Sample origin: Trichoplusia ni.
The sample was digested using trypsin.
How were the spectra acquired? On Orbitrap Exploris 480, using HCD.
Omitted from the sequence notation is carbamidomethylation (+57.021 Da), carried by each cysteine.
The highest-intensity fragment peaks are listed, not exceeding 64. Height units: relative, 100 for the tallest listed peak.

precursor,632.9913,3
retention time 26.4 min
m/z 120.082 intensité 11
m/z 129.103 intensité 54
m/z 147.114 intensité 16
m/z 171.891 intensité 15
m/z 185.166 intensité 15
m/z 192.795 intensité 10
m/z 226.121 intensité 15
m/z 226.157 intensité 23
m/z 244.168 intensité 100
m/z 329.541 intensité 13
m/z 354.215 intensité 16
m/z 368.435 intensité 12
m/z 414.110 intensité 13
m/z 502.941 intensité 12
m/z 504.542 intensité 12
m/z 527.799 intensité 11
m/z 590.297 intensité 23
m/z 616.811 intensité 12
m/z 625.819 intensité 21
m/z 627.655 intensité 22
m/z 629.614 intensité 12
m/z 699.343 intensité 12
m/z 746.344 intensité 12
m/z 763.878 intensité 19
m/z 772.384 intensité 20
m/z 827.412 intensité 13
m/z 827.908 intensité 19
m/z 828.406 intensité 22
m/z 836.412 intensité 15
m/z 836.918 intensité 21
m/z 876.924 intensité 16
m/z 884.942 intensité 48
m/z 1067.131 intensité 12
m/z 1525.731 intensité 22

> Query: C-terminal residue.
Lysine (K)

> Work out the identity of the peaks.
147.114 (y1) | 244.168 (y2) | 772.384 (y13++) | 836.412 (y14++) | 884.942 (y15++) | 590.297 (y15+++) | 226.157 (b2) | 354.215 (b3) | 625.819 (b11++) | 699.343 (b12++) | 1525.731 (b13) | 827.412 (b14++) | 129.103 (y1-H2O) | 763.878 (y13-NH3++) | 827.908 (y14-NH3++) | 226.121 (b4-H2O++) | 616.811 (b11-H2O++) | 120.082 (F immonium) | 828.406 (y14-NH3++ isotope) | 836.918 (y14++ isotope)

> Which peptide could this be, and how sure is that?
KPQDNLRPEGDFQQPK, near certain